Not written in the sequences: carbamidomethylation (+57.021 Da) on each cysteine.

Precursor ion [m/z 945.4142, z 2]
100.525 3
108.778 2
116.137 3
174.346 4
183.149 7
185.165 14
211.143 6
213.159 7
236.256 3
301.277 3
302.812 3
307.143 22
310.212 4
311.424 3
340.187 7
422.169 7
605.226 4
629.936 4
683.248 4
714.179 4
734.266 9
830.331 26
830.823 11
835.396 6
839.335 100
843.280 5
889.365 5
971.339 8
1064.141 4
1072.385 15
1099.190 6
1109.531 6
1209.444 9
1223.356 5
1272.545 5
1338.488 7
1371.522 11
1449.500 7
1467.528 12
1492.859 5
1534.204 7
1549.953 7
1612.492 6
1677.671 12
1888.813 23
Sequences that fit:
1) IVPIEEHTQCTCDCK - 99%
PTMs: only the fixed ones; Molecular formula: C76H124N22O28S3; Error: +1.1 ppm; Explained intensity: 69%; Cleavages seen: 11 of 14; Observed mass: 1888.814 Da; Order not fixed by the main ion series: I1-V2, T11-C12, C14-K15
Fragment annotation: 183.15 int. PI-28, 185.17 a_2, 211.14 int. PI, 213.16 b_2, 307.14 y_2, 310.21 b_3, 340.19 int. PIE, 422.17 y_3, 605.23 y_9^2, 683.25 y_5, 734.27 y_11^2, 830.33 y_13-18^2, 830.82 y_13-17^2, 839.34 y_13^2, 843.28 y_6, 971.34 y_7, 1072.39 y_8, 1209.44 y_9, 1338.49 y_10, 1467.53 y_11, 1677.67 y_13

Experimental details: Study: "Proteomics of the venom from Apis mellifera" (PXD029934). This sample is of Apis mellifera origin. Experimental condition: material: crude venom. Proteolysis: trypsin. The measurements were made on Q Exactive HF-X.